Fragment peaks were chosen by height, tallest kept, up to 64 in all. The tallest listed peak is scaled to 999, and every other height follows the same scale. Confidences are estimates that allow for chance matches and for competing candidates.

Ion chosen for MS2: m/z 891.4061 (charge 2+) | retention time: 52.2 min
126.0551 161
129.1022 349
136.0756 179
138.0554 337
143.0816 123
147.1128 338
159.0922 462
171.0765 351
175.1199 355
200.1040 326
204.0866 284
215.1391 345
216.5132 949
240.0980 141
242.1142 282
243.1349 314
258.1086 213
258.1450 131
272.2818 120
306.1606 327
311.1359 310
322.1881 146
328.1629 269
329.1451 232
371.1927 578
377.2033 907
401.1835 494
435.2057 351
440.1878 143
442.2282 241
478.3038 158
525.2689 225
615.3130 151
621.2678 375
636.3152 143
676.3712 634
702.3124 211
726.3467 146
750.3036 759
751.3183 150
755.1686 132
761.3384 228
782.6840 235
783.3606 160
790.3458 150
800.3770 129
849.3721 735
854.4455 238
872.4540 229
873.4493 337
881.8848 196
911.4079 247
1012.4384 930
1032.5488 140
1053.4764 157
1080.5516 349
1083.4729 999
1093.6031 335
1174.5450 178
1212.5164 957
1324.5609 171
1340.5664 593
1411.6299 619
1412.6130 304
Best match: LEQAQEAYVEADEMR
Estimated confidence: near certain, 99%
Mods: none | Intensity explained: 48% | Bond coverage: 12 of 14 | Order taken from the database: L1-E2, A11-D12
Marked peaks:
136.0756  Imm-Y
175.1199  y1
200.1040  QA internal
215.1391  a2
240.0980  EQ-H2O internal
243.1349  b2
258.1086  EQ internal
306.1606  y2
311.1359  EQA-H2O internal
328.1629  QAQ internal
329.1451  EQA internal
371.1927  b3
435.2057  y3
442.2282  b4
621.2678  y5
750.3036  y6
761.3384  y13-H2O^2
849.3721  y7
1012.4384  y8
1083.4729  y9
1212.5164  y10
1340.5664  y11
1411.6299  y12

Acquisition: The peptides come from proteins digested with trypsin. Spectra were acquired by HCD fragmentation; the instrument was Q Exactive HF-X.